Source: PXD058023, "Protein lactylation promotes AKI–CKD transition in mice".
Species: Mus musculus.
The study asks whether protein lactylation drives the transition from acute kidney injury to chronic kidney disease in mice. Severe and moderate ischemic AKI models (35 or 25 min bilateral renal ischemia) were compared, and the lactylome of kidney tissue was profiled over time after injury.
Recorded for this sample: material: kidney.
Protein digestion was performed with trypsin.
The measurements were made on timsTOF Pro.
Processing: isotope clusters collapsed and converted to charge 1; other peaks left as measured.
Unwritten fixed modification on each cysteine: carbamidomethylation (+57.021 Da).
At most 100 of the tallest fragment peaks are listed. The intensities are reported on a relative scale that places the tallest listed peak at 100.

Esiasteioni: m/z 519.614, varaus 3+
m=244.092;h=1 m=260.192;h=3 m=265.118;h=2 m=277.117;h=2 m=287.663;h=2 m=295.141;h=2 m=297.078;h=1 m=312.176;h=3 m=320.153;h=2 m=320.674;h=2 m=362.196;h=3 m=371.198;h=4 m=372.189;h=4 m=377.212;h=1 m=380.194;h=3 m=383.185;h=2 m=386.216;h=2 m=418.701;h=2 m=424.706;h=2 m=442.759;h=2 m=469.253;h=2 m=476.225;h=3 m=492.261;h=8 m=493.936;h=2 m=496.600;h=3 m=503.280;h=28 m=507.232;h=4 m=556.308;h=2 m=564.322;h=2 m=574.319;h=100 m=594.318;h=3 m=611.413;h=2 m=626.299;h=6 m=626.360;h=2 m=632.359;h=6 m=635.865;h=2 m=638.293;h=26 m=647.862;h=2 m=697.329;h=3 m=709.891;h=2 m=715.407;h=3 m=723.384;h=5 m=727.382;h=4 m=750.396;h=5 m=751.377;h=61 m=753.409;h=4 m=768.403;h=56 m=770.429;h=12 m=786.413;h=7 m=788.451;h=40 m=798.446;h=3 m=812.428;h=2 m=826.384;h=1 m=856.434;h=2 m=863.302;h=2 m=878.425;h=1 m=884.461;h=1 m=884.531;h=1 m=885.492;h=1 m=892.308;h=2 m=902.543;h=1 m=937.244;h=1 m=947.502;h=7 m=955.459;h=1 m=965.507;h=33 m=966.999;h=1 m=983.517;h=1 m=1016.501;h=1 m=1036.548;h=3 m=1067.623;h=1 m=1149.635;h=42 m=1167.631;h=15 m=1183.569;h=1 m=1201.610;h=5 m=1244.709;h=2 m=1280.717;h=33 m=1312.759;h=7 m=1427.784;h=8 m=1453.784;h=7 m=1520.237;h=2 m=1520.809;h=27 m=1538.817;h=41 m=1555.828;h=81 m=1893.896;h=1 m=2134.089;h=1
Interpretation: EFLHELK(hib)AENIK
Confidence: good, 90%
Modified residues: hydroxyisobutyrylation on K7
Calculated monoisotopic mass: 1555.8246 Da
Intensity explained: 48%
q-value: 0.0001
From protein: Glutamate carboxypeptidase 2 (Folh1, O35409)
Residues the ladder does not order: H4-L6, E9-K12
Ions assigned: 503.280 (y4+) | 574.319 (y5+) | 287.663 (y5++) | 788.451 (y6+) | 1167.631 (y9+) | 1280.717 (y10+) | 1427.784 (y11+) | 277.117 (b2+) | 983.517 (b7+) | 492.261 (b7++) | 556.308 (y5-H2O+) | 386.216 (y6-NH3++) | 442.759 (y7-NH3++) | 372.189 (b3-H2O+) | 638.293 (b5-H2O+) | 751.377 (b6-H2O+) | 965.507 (b7-H2O+) | 1036.548 (b8-H2O+) | 244.092 (int. EN) | 380.194 (int. LHE)